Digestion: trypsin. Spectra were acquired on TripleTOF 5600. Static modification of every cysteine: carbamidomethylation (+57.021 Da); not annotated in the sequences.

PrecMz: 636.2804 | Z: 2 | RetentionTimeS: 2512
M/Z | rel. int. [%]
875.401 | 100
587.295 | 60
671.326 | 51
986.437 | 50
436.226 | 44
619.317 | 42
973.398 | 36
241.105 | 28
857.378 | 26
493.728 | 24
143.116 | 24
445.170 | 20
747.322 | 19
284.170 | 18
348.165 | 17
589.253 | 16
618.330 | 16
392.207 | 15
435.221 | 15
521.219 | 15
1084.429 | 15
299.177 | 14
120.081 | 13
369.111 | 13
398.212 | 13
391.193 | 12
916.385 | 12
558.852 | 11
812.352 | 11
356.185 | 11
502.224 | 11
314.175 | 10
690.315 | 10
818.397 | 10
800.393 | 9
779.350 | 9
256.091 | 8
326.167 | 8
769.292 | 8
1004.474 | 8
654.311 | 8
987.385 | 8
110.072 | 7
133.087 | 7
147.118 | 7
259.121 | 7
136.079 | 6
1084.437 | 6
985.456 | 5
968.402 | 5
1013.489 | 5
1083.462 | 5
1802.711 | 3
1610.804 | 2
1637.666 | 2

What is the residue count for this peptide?
Peptide length = 11 residues.

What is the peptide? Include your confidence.
GIQGFGS(ph)FNHK, 99%

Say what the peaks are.
875.401: y8-H3PO4
587.295: precursor-H3PO4^2
671.326: y6-H3PO4
973.398: y8
143.116: a2
284.170: y2
1084.429: y9-NH3
299.177: b3
120.081: immonium F
398.212: y3
916.385: y7
818.397: y7-H3PO4
769.292: y6
110.072: immonium H
1083.462: y9-H2O

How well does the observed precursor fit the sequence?
We calculate m/z 636.2821, so the error is -2.6 ppm.

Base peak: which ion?
Identity of m/z 875.401: y8-H3PO4 - the last 8 residues (GFGSFNHK), charge 1+ after loss of phosphoric acid.